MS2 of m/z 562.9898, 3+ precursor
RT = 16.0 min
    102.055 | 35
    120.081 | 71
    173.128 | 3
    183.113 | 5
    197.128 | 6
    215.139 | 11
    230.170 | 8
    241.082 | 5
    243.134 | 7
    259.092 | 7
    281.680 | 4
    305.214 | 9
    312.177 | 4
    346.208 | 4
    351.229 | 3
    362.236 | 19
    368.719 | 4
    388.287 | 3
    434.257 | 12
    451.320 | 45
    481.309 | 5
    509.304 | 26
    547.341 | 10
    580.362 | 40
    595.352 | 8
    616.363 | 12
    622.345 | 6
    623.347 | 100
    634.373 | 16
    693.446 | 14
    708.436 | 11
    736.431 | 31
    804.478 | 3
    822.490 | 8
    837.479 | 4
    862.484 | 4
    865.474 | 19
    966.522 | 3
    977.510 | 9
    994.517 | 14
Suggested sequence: [+304.2071]-GFNLEELEK[+304.2071] (99%)
Mods: a TMTpro tag on the N-terminus and a TMTpro tag on K9
Share of listed intensity explained: 82%
Protein: Guanine nucleotide-binding protein-like 3 (Gnl3, Q8CI11)
Protein positions: 421-429
Protein's organism: Mus musculus
Matched peaks:
y1 451.320
y2 580.362
y3 693.446
y4 822.490
b1 362.236
b2 509.304
b3 623.347
b4 736.431
b5 865.474
b6 994.517
y2-H2O 2+ 281.680
y4-H2O 804.478
a2 481.309
a3 595.352
a4 708.436
a5 837.479
a6 966.522
int. LE-CO 215.139
int. EE-H2O 241.082
int. LE 243.134
int. EE 259.092
imm. E 102.055
imm. F 120.081
whole tag 305.214

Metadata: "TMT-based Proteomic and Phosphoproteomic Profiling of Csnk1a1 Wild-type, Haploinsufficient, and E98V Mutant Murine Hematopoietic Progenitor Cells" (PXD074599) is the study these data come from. Sample species: Mus musculus. SDS lysis, PAC/SP3 Lys-C/trypsin digestion, TMTpro 16-plex labelling and pooling, Ti-IMAC phosphoenrichment, high-pH fractionation (46 proteome or 12 phospho fractions), Evosep One 60 SPD, Orbitrap Exploris 480 positive Top10 DDA with HCD. Sample details: material: hematopoietic progenitor cells; extract: total proteome; mixed genotypes: Csnk1a1 wild type, heterozygous floxed, haploinsufficient, E98V mutant; fraction: 28. Enzymatic digestion was performed using trypsin. Instrument: Orbitrap Exploris 480, HCD.